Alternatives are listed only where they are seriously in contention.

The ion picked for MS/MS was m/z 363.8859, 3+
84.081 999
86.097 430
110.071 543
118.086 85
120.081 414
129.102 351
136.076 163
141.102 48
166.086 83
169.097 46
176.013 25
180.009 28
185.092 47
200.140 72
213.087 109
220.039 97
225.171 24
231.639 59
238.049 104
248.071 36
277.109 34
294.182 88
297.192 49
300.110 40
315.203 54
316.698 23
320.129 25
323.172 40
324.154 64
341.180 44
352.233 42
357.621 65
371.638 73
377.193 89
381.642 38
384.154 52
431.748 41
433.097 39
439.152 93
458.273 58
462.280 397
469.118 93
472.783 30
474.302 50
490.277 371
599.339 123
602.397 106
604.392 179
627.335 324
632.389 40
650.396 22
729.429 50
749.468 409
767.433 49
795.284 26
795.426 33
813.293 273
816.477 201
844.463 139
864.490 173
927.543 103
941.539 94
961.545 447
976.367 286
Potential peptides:
- KPDFKRSIV, probability 99%
Modifications: none | Monoisotopic mass: 1088.6342 Da | Error: +1.5 ppm | Cleavages seen: 6 of 8
Peaks accounted for: 84.081 -> immonium K-NH3, 961.545 -> y8, 86.097 -> immonium L/I, 120.081 -> immonium F, 749.468 -> y6, 864.490 -> y7, 602.397 -> y5, 118.086 -> y1, 324.154 -> b3-NH3, 474.302 -> y4, 341.180 -> b3, 323.172 -> b3-H2O
Further peaks fit a co-eluting peptide: RYGIHPAKF (3+), giving 166.086 -> y1, 294.182 -> y2, 377.193 -> b3, 490.277 -> b4, 627.335 -> b5, 795.426 -> b7

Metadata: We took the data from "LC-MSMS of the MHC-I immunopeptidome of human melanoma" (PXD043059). Sample: Homo sapiens. Conditions of this sample: extract: MHC class I immunoprecipitated peptides. Peptides analyzed as is, no protease digest. The mass spectrometer was orbitrap.